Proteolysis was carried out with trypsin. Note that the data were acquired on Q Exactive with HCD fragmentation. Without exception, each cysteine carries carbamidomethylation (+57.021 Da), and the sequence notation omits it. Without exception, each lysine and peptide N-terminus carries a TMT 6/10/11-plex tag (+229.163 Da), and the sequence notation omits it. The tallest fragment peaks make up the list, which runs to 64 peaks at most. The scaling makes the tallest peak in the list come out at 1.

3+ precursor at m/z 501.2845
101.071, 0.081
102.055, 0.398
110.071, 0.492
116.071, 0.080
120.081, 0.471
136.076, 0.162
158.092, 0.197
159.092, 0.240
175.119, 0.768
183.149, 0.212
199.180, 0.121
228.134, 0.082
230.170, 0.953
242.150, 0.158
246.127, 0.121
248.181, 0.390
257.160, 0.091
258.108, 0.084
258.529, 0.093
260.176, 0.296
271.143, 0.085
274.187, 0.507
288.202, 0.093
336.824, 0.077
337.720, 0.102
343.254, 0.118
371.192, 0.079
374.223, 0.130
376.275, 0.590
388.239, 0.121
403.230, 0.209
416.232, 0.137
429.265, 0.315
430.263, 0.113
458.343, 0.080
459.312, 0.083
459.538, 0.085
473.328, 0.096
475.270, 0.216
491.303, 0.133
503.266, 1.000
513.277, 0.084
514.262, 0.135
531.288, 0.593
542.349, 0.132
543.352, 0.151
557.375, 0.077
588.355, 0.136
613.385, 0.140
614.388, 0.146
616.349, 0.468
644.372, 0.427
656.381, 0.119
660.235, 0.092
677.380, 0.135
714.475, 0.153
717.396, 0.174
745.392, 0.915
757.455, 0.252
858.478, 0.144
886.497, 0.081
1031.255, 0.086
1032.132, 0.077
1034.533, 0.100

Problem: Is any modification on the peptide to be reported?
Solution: None to report.

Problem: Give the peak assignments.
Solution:
175.119	y1 +R
274.187	y2 +V
403.230	y3 +E
531.288	y4 +Q
644.372	y5 +L
757.455	y6 +L
886.497	y7 +E
374.223	b2 +GS
503.266	b3 +E
616.349	b4 +L
745.392	b5 +E
858.478	b6 +L
158.092	y1-17
257.160	y2-17
513.277	y4-18
514.262	y4-17
475.270	a3
588.355	a4
717.396	a5
242.150	internal LQ
258.108	internal QE
371.192	internal LQE
101.071	immonium Q
102.055	immonium E
230.170	cleaved tag

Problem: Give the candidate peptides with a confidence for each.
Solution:
#1 GSELELLQEVR (confidence 99%)

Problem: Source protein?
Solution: E3 ubiquitin-protein ligase TRIM21 (Trim21, Q62191), residues 242 to 252.

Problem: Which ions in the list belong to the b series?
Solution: b2, b3, b4, b5 and b6.